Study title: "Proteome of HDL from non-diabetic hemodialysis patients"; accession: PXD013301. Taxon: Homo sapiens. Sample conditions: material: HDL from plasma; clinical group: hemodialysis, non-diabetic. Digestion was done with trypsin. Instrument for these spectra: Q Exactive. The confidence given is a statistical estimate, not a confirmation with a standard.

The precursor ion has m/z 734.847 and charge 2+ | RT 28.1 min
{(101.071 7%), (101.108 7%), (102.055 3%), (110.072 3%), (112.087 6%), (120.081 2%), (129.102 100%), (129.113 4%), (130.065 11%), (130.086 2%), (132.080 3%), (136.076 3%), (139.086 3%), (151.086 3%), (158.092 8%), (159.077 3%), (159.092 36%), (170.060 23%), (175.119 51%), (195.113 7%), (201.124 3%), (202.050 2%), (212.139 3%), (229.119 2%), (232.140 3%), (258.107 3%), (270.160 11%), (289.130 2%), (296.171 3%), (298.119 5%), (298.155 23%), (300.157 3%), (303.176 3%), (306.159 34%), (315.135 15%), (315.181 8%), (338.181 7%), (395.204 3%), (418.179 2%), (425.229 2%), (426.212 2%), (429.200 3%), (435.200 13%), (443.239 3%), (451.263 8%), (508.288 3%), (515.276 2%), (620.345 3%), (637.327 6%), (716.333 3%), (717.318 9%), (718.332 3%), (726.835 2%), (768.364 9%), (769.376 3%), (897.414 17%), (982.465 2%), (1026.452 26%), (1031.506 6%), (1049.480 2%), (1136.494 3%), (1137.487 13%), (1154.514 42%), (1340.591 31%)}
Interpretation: KWQEEME(+57.02)LYR
Conf.: 70%
Alternatives: none close
Precursor neutral mass: 1467.679 Da
Fragment matches: 101.071: imm(Q), 101.108: a1, 102.055: imm(E), 112.087: imm(R-NH3), 129.113: imm(R), 136.076: imm(Y), 158.092: y1-NH3, 159.092: imm(W), 175.119: y1, 258.107: internal-QE, 298.155: b2-NH3, 300.157: internal-E(+57.02)L, 315.181: b2, 338.181: y2, 425.229: b3-H2O, 426.212: b3-NH3, 443.239: b3, 451.263: y3, 637.327: y4, 768.364: y5, 897.414: y6, 1026.452: y7, 1136.494: y8-H2O, 1137.487: y8-NH3, 1154.514: y8, 1340.591: y9